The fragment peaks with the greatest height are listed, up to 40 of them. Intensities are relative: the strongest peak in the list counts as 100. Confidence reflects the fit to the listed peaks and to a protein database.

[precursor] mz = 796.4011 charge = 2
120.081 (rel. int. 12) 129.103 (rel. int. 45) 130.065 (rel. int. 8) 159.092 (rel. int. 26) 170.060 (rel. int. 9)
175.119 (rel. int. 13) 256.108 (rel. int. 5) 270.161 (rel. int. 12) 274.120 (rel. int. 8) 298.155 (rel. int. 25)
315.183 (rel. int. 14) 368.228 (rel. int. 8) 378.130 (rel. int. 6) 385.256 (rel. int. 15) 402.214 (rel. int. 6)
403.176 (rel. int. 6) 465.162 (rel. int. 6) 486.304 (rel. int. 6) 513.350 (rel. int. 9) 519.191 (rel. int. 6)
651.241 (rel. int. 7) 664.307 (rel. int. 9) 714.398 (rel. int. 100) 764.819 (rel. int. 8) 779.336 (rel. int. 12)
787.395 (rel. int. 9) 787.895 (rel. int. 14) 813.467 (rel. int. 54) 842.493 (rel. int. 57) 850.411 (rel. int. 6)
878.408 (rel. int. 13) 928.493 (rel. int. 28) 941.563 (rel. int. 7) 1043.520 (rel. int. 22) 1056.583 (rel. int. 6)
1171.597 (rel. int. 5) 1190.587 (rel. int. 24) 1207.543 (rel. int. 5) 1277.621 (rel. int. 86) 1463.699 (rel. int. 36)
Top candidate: KWSFDDVPMTPLR (firm, 99%)
Modified residues: none
Chemical formula: C73H110N18O20S
Mass error: +0.8 ppm
Bond coverage: 10 of 12
Protein: BRCA2 and CDKN1A-interacting protein (BCCIP, Q9P287)
Location: 279-291
Measured neutral mass: 1590.788 Da
Peak labels: 120.08 immonium F, 159.09 immonium W, 175.12 y1, 256.11 int WS-H2O, 274.12 int WS, 298.16 b2-NH3, 315.18 b2, 368.23 y3-NH3, 378.13 int FDD, 385.26 y3, 402.21 b3, 465.16 int SFDD, 486.30 y4, 664.31 b5, 714.40 y6, 779.34 b6, 787.40 parent-H2O^2, 787.90 parent-NH3^2, 813.47 y7, 850.41 a7, 878.41 b7, 928.49 y8, 1043.52 y9, 1190.59 y10, 1207.54 b10, 1277.62 y11, 1463.70 y12

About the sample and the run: In terms of species, the sample is from Homo sapiens. Fragmentation method: HCD.